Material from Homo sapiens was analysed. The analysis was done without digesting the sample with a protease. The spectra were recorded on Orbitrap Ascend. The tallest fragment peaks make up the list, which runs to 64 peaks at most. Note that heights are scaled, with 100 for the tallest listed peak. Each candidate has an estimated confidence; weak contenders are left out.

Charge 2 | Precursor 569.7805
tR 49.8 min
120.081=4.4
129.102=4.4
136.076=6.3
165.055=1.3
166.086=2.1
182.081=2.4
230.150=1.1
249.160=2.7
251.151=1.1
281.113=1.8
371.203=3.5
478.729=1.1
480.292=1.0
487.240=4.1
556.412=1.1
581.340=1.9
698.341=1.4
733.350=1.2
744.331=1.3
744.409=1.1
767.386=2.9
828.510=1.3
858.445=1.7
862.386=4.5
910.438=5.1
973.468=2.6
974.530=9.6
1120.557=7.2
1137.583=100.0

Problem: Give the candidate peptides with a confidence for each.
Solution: TKHLTYNDF
Est. probability: 99%
Alternatives: none found

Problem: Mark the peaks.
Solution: 166.086 is y1, 281.113 is y2, 230.150 is b2, 480.292 is b4, 581.340 is b5, 744.409 is b6, 858.445 is b7, 973.468 is b8, 487.240 is b8 2+, 478.729 is b8-NH3 2+, 120.081 is imm F, 136.076 is imm Y

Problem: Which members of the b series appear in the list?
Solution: b2, b4, b5, b6, b7 and b8.

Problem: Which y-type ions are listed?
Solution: y1 and y2.

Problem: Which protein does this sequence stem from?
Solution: DNA topoisomerase 2-beta (TOP2B, Q02880), residues 711 to 719.